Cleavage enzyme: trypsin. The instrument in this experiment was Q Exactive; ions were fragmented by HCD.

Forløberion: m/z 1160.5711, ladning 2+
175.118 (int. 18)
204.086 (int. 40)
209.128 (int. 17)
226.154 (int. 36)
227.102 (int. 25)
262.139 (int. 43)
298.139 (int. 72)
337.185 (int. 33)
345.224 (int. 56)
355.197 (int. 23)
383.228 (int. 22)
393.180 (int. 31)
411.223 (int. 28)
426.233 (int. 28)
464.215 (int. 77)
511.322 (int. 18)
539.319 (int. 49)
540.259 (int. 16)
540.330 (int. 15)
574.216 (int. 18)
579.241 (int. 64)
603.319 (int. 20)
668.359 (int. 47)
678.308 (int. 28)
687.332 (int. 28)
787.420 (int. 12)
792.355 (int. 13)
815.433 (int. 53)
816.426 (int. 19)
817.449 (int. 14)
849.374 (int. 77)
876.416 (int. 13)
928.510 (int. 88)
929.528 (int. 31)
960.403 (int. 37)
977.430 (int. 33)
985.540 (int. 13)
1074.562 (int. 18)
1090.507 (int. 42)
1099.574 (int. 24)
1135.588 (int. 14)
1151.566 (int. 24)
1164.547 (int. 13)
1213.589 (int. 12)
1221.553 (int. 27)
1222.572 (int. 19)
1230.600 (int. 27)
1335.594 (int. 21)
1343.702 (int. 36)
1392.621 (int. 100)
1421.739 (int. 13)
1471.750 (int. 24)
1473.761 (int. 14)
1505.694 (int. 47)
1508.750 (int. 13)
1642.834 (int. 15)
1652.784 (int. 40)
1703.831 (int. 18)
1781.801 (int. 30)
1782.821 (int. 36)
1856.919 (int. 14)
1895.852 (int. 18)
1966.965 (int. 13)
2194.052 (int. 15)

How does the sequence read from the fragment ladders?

Converting the precursor at m/z 1160.5711 (2+) to neutral mass gives 2319.128 Da.

The y series goes from the C-terminus, and its starting value is water plus a proton (19.018):
y2 262.139: +243.121 = tentatively D + K, or R + S, order unknown
y3 393.180: +131.041 = M
y4 464.215: +71.035 = A
y5 579.241: +115.026 = D
y6 678.308: +99.067 = V
y7 792.355: +114.047 = N
y8 849.374: +57.019 = G
y9 977.430: +128.056 = Q
y10 1090.507: +113.077 = L/I
y11 1221.553: +131.046 = M
y12 1335.594: +114.041 = N
y13 1392.621: +57.027 = G
y14 1505.694: +113.073 = L/I
y16 1781.801: +276.107 = tentatively E + F, order unknown
Last y ion to whole peptide (MH+): 538.33 = a gap (residues unknown)

Reading from the N-terminal end, the b series starts at a proton (1.007):
b2 226.154: +225.147 = tentatively K + P, order unknown
b3 355.197: +129.043 = E
b4 426.233: +71.036 = A
b5 539.319: +113.086 = L/I
b6 668.359: +129.040 = E
b7 815.433: +147.074 = F
b8 928.510: +113.077 = L/I
b9 985.540: +57.030 = G
b10 1099.574: +114.034 = N
b11 1230.600: +131.026 = M
b12 1343.702: +113.102 = L/I
b13 1471.750: +128.048 = Q
b15 1642.834: +171.084 = tentatively G + N, order unknown
b17 1856.919: +214.085 = tentatively D + V, order unknown

Putting the steps together: [gap 225.147]EALEFLGNMLQGNVDAM[gap 243.121]. This is not a full sequence. Each L may be isoleucine.

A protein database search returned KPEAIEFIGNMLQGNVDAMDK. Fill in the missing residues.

- KP: calculated 225.148, observed 225.147
- DK: calculated 243.122, observed 243.121
Whole peptide: calculated 2319.124 Da, measured 2319.128.

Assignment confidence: firm, 99%
Fragment ions:
* 209.13 = b2-NH3
* 226.15 = b2
* 227.10 = internal PE
* 262.14 = y2
* 298.14 = internal PEA
* 337.19 = b3-H2O
* 355.20 = b3
* 393.18 = y3
* 411.22 = internal PEAI
* 426.23 = b4
* 464.22 = y4
* 511.32 = a5
* 539.32 = b5
* 579.24 = y5
* 668.36 = b6
* 678.31 = y6
* 687.33 = internal PEAIEF
* 792.36 = y7
* 815.43 = b7
* 849.37 = y8
* 928.51 = b8
* 960.40 = y9-NH3
* 977.43 = y9
* 985.54 = b9
* 1090.51 = y10
* 1099.57 = b10
* 1151.57 = prec-H2O++
* 1213.59 = b11-NH3
* 1221.55 = y11
* 1230.60 = b11
* 1335.59 = y12
* 1343.70 = b12
* 1392.62 = y13
* 1471.75 = b13
* 1505.69 = y14
* 1642.83 = b15
* 1652.78 = y15
* 1781.80 = y16
* 1856.92 = b17